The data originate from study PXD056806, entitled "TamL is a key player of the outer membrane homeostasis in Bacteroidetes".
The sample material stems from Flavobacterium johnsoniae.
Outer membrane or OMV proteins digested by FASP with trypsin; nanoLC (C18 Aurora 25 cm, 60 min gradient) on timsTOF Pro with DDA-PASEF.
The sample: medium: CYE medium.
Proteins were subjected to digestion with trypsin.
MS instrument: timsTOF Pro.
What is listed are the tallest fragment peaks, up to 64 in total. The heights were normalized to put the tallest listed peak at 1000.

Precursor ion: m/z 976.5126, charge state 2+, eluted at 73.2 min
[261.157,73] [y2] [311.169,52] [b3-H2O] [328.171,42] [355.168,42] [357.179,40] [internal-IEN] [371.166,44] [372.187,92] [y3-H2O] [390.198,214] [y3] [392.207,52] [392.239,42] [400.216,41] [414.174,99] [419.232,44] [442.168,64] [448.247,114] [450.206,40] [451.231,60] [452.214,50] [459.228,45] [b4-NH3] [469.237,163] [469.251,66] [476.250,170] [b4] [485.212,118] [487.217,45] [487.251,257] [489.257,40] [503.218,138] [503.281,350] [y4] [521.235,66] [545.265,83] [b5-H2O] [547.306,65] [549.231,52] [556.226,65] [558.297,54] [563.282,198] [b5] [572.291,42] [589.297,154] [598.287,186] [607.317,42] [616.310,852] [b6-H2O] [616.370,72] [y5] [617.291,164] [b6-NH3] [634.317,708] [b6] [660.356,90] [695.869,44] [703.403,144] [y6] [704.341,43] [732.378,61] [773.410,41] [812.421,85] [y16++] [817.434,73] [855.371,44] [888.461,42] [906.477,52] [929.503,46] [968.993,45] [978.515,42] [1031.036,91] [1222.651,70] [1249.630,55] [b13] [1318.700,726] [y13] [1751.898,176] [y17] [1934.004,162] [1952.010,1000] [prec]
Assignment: LSQFSAPGGGYAISIIENK
Confidence in the match: 0.99
Could also be: none in contention
Modified residues: none
Calculated monoisotopic mass: 1951.0051 Da
Explained intensity: 62%
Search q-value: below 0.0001
Protein match: Glycosyl-hydrolase 97 C-terminal, oligomerisation (SAMN05444388_101545, A0A1M5GSK7)
Protein positions: 686-704
Protein's organism: Flavobacterium johnsoniae
Measured neutral mass: 1951.011 Da
Stretches of unproven order: L1-S2, P7-I13, N18-K19